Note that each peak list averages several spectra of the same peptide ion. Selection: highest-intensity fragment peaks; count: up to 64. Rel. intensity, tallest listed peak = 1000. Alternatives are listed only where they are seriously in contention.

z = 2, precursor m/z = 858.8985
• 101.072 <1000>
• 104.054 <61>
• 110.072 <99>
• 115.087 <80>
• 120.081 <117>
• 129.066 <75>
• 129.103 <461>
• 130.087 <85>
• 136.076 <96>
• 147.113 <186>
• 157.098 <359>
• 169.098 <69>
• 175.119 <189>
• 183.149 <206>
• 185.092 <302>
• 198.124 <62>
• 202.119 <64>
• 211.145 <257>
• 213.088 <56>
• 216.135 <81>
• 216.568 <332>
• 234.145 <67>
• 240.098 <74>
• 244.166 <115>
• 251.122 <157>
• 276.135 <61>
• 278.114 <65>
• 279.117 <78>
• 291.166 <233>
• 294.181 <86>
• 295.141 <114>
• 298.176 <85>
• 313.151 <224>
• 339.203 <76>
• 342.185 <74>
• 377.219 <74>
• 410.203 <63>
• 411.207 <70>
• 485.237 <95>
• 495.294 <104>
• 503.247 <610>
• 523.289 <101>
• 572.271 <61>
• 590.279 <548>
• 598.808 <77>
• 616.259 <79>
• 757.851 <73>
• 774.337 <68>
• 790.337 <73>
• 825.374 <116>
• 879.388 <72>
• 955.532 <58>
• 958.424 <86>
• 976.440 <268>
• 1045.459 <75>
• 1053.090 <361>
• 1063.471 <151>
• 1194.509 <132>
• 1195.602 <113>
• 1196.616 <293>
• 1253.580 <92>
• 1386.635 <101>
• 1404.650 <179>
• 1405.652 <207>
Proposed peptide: SPQPLMSPAW[Dioxidation]SPDGSK - 99%
Mods: dioxidation on W10 | Elemental formula: C74H113N19O26S | Source protein: Tol-Pal system protein TolB (tolB, P0A855) | Organism: Escherichia coli | Order not fixed by the main ion series: S1-P2, A9-W10, P12-D13
Fragment assignments:
immonium Q 101.072
immonium M 104.054
y1-H2O 129.103
y1-NH3 130.087
y1 147.113
a2 157.098
int(PA) 169.098
int(PL-CO) 183.149
b2 185.092
int(PL) 211.145
int(PD) 213.088
y2-H2O 216.135
y2 234.145
y3 291.166
b3-H2O 295.141
b3 313.151
int(QPL) 339.203
int(PLM) 342.185
b4 410.203
y5-H2O 485.237
a5 495.294
y5 503.247
b5 523.289
y6-H2O 572.271
y6 590.279
y14-H2O 2+ 757.851
y7-H2O 790.337
y8 879.388
y9-H2O 958.424
y9 976.440
y10-H2O 1045.459
y10 1063.471
y11 1194.509
y13-H2O 1386.635
y13 1404.650
y13 isotope 1405.652

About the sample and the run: Source species: Escherichia coli. Fragmentation | HCD.